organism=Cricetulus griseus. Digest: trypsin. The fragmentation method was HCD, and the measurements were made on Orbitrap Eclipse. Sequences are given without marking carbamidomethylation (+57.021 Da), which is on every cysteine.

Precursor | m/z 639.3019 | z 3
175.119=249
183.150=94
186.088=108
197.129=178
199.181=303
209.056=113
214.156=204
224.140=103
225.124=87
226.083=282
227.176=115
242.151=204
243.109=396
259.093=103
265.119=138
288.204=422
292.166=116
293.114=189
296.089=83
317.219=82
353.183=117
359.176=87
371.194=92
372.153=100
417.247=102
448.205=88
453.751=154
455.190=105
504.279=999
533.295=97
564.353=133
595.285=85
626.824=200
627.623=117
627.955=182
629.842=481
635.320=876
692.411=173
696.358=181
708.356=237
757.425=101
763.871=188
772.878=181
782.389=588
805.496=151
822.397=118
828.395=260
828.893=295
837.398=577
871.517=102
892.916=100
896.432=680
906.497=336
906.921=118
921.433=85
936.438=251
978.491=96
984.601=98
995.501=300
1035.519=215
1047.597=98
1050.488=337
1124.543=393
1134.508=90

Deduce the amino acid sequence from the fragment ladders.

With a charge of 3+, the precursor at m/z 639.3019 amounts to 1914.884 Da as a neutral molecule.

Start at 19.018 (water plus a proton) and follow the y series from the C-terminus:
y1 175.119: +156.101 = R
y2 288.204: +113.085 = L/I
y3 417.247: +129.043 = E
y4 504.279: +87.032 = S
y5 635.320: +131.041 = M
y6 782.389: +147.069 = F
y7 896.432: +114.043 = N
y8 995.501: +99.069 = V
y9 1124.543: +129.042 = E
MH+ minus the last y ion: 791.35 = an unread stretch

b fragments, read from the N-terminus, starting with one proton (1.007):
b2 243.109: +242.102 = perhaps N + Q (order unknown)
b3 372.153: +129.044 = E
b? 1134.508: +762.355 = an unread stretch

Given the precursor mass, the b ion at 372.153 and the y ion at 1124.543 break bonds that are 420.20 apart: an unread stretch

These singly charged ions give only part of the sequence: <gap 242.102>E<gap 420.20>EVNFMSELR. Leu and Ile weigh the same, so both are written L.

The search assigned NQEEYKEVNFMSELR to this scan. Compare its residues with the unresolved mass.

242.102: NQ, 242.102 by calculation
420.20: EYK, 420.201 by calculation
Its calculated mass is 1914.878 Da, and the precursor gives 1914.884.

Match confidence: confident, 99%
Peak annotations: 175.119 = y1, 226.083 = b2-NH3, 243.109 = b2, 259.093 = internal EE, 265.119 = internal EY-CO, 288.204 = y2, 292.166 = internal YK, 293.114 = internal EY, 372.153 = b3, 417.247 = y3, 504.279 = y4, 626.824 = y10^2+, 635.320 = y5, 708.356 = y11^2+, 763.871 = y12-H2O^2+, 772.878 = y12^2+, 782.389 = y6, 828.395 = y13-H2O^2+, 828.893 = y13-H2O^2+ M+1, 837.398 = y13^2+, 892.916 = y14-NH3^2+, 896.432 = y7, 995.501 = y8, 1124.543 = y9, 1134.508 = b9